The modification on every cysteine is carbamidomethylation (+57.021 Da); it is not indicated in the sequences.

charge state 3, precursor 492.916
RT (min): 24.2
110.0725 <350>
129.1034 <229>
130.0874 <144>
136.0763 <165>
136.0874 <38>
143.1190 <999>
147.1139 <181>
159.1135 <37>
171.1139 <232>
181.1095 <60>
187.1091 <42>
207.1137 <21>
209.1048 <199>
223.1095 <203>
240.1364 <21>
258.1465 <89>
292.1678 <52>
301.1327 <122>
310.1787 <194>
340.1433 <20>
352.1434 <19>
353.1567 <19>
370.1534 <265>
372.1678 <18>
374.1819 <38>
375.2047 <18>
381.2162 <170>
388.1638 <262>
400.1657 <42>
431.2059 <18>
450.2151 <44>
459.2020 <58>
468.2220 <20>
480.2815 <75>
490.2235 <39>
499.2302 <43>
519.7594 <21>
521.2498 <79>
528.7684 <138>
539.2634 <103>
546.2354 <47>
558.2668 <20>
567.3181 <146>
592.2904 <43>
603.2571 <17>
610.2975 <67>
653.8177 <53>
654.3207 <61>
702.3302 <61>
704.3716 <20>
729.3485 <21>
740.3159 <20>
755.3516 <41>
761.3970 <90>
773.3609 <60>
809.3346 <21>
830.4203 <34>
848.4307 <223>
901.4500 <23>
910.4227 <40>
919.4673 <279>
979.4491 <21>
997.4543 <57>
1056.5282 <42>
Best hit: AVSYHASGHSVAYK
Certainty: confident, 99%
Modified residues: none
Monoisotopic mass: 1475.7157 Da
Share of listed intensity explained: 86%
Cleavages seen: 12 of 13
Neutral mass: 1475.726 Da
Peaks accounted for:
mz,ion
147.1139,y(1)
310.1787,y(2)
381.2162,y(3)
480.2815,y(4)
567.3181,y(5)
704.3716,y(6)
761.3970,y(7)
848.4307,y(8)
919.4673,y(9)
1056.5282,y(10)
528.7684,y(10)^2
610.2975,y(11)^2
653.8177,y(12)^2
171.1139,b(2)
258.1465,b(3)
558.2668,b(5)
773.3609,b(8)
910.4227,b(9)
997.4543,b(10)
499.2302,b(10)^2
129.1034,y(1)-H2O
130.0874,y(1)-NH3
292.1678,y(2)-H2O
830.4203,y(8)-H2O
901.4500,y(9)-H2O
519.7594,y(10)-H2O^2
240.1364,b(3)-H2O
755.3516,b(8)-H2O
979.4491,b(10)-H2O
490.2235,b(10)-H2O^2
143.1190,a(2)
159.1135,VS-CO internal
181.1095,HA-CO internal
187.1091,VS internal
209.1048,HA internal
301.1327,YH internal
353.1567,HASG internal
370.1534,SYH-H2O internal
372.1678,YHA internal
388.1638,SYH internal
459.2020,SYHA internal
110.0725,imm. H
136.0763,imm. Y
654.3207,y(12)^2 13C

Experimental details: The sample is from Homo sapiens. Protease: trypsin. Fragmented by HCD.